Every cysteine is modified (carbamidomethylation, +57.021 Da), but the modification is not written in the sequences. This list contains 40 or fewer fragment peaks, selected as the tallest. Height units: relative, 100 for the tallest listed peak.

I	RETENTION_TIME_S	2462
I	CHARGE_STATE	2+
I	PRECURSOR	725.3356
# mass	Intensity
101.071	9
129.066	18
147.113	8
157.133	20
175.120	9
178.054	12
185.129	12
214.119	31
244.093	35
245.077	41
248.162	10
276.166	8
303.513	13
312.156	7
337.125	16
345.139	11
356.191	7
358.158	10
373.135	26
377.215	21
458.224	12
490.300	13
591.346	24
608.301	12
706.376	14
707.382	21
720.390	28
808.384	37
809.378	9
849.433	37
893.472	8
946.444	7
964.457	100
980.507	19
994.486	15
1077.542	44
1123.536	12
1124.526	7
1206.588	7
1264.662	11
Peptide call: GADELDEETLTTR
Posterior probability: 90%
PTMs: none
Calculated monoisotopic mass: 1448.6631 Da
Explained intensity: 57%
Backbone bonds with an ion: 11 of 12
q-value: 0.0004
Neutral mass: 1448.657 Da
Order not fixed by the main ion series: G1-A2
Labelled peaks: 101.071: a2, 129.066: b2, 175.120: y1, 244.093: b3, 245.077: int. DE, 276.166: y2, 345.139: a4, 373.135: b4, 377.215: y3, 490.300: y4, 591.346: y5, 720.390: y6, 849.433: y7, 946.444: y8-H2O, 964.457: y8, 1077.542: y9, 1206.588: y10

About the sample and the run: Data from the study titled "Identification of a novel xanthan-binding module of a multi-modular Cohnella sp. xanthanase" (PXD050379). Sample origin: Cohnella sp. Sample details: strain: 56 VKM B-36720; genome: JAZDQE000000000; material: culture supernatant (secretome); extract: in-gel tryptic digest. Digested with trypsin. Mass spectrometer: Q Exactive HF. Fragmentation method: HCD.